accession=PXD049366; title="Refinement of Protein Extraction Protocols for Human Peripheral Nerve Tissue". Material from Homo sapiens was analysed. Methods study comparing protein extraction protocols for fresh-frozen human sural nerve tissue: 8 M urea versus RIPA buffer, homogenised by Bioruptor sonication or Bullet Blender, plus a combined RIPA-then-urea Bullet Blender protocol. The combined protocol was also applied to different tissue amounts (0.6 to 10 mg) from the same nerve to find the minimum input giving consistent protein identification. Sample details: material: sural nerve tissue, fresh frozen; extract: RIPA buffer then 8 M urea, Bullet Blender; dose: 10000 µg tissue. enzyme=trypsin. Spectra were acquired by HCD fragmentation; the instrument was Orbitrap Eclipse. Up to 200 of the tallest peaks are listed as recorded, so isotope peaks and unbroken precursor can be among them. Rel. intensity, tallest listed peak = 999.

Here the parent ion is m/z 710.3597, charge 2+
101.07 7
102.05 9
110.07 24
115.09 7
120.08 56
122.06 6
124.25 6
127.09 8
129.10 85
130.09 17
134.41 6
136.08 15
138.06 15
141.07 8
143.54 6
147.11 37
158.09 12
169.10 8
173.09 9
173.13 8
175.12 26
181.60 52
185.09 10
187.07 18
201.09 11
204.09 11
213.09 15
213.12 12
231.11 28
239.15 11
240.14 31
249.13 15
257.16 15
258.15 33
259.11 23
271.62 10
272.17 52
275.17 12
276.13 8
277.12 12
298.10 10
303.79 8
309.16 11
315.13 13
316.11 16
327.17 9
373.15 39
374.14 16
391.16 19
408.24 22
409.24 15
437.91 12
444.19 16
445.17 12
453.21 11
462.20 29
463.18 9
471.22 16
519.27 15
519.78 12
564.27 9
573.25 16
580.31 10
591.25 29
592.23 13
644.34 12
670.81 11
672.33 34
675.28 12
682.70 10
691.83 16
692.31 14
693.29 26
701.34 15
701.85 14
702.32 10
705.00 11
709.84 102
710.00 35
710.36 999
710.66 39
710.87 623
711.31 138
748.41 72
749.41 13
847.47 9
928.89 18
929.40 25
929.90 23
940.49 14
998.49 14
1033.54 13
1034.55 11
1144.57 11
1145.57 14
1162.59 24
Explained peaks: 147.11 y1 +K, 275.17 y2 +Q, 580.31 y5 +SAF, 748.41 y7 +PA, 847.47 y8 +V, 1033.54 y10 +GE, 1162.59 y11 +E, 258.15 b2 +KE, 573.25 b5 +EGE, 672.33 b6 +V, 998.49 b10, 1145.57 b11 +F, 129.10 y1-H2O, 130.09 y1-NH3, 257.16 y2-H2O, 1144.57 y11-H2O, 240.14 b2-H2O, 564.27 b11-H2O^2, 710.36 prec^2, 316.11 EEG internal, 327.17 PASA internal, 101.07 imm(Q), 102.05 imm(E), 120.08 imm(F), 710.87 prec^2 isotope, 749.41 y7 isotope, 1034.55 y10 isotope
Best hit: KEEGEVPASAFQK
Reliability: 99%
Other contenders: none found
Precursor mass error: +0.5 ppm
Intensity explained: 62%
Backbone bonds with an ion: 8 of 12
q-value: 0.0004
Cleavage: one end was not made by the enzyme
Order taken from the database: K1-E2, G4-E5, P7-A8, S9-A10